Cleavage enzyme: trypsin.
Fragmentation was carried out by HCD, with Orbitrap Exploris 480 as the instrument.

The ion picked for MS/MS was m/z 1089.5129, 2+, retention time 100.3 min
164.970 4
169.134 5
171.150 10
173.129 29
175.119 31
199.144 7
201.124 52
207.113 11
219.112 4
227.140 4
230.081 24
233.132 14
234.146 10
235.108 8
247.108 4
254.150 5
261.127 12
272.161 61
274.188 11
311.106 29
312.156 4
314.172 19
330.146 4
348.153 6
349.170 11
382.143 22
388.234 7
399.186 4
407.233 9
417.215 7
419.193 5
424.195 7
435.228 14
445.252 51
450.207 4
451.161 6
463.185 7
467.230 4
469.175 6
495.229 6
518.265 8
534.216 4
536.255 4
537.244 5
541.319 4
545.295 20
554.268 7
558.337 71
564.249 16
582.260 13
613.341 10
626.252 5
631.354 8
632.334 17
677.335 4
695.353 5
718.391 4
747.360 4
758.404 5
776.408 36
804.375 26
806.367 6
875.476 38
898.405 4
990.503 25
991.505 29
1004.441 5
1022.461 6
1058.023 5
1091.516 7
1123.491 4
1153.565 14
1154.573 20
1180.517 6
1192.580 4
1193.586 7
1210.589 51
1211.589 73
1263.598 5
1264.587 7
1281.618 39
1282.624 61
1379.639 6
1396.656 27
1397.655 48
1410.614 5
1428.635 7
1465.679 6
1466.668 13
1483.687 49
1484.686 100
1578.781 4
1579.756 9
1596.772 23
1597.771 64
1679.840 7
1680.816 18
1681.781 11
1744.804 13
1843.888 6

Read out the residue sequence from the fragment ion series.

From precursor m/z 1089.5129 and charge 2+, the neutral mass comes to 2177.011 Da.

Series: y; read from: C-terminus; start: water plus a proton (19.018):
y1 175.119: +156.101 = R
y2 274.188: +99.069 = V
y3 388.234: +114.046 = N
y4 445.252: +57.018 = G
y5 558.337: +113.085 = L/I
y(n) 776.408: +218.071 = maybe A + M(+15.99), or M + S; order not shown
y(n) 875.476: +99.068 = V
y(n) 990.503: +115.027 = D
y(n) 1153.565: +163.062 = Y
y(n) 1210.589: +57.024 = G
y(n) 1281.618: +71.029 = A
y(n) 1396.656: +115.038 = D
y(n) 1483.687: +87.031 = S
y(n) 1596.772: +113.085 = L/I
Subtract the last y ion from the whole peptide (MH+): 581.25 = unidentified residues

b ions: N-terminus first, starting mass one proton (1.007):
b2 201.124: +200.117 = maybe L/I + S, or T + V; order not shown
b3 272.161: +71.037 = A
b4 435.228: +163.067 = Y
b5 582.260: +147.032 = M(+15.99)
b6 695.353: +113.093 = L/I

That gives <200.117>AYM(ox)LSDAGYDV<218.071>LGNVR; these steps do not settle the rest. Mass does not tell L from I, so L stands for either.

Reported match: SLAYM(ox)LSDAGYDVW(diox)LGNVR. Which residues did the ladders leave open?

SL accounts for the 200.117 gap (calc. 200.116).
W(diox) accounts for the 218.071 gap (calc. 218.069).
Calculated mass 2177.010 Da; observed 2177.011 Da.

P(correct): 0.90
Peak identities: [(173.13, "a_2"), (175.12, "y_1"), (201.12, "b_2"), (207.11, "int(AY-CO)"), (233.13, "int(M(ox)L-CO)"), (235.11, "int(AY)"), (254.15, "b_3-H2O"), (261.13, "int(M(ox)L)"), (272.16, "b_3"), (274.19, "y_2"), (311.11, "int(YM(ox))"), (382.14, "int(AYM(ox))"), (388.23, "y_3"), (407.23, "a_4"), (417.22, "b_4-H2O"), (424.20, "int(YM(ox)L)"), (435.23, "b_4"), (445.25, "y_4"), (463.19, "int(M(ox)LSD)"), (495.23, "int(LAYM(ox))"), (518.27, "b_5-CH4SO"), (554.27, "a_5"), (558.34, "y_5"), (564.25, "b_5-H2O"), (582.26, "b_5"), (677.34, "b_6-H2O"), (695.35, "b_6"), (776.41, "y_6"), (875.48, "y_7"), (990.50, "y_8"), (991.51, "y_8 M+1"), (1153.57, "y_9"), (1154.57, "y_9 M+1"), (1192.58, "y_10-H2O"), (1210.59, "y_10"), (1211.59, "y_10 M+1"), (1264.59, "y_11-NH3"), (1281.62, "y_11"), (1282.62, "y_11 M+1"), (1379.64, "y_12-NH3"), (1396.66, "y_12"), (1465.68, "y_13-H2O"), (1466.67, "y_13-NH3"), (1483.69, "y_13"), (1579.76, "y_14-NH3"), (1596.77, "y_14")]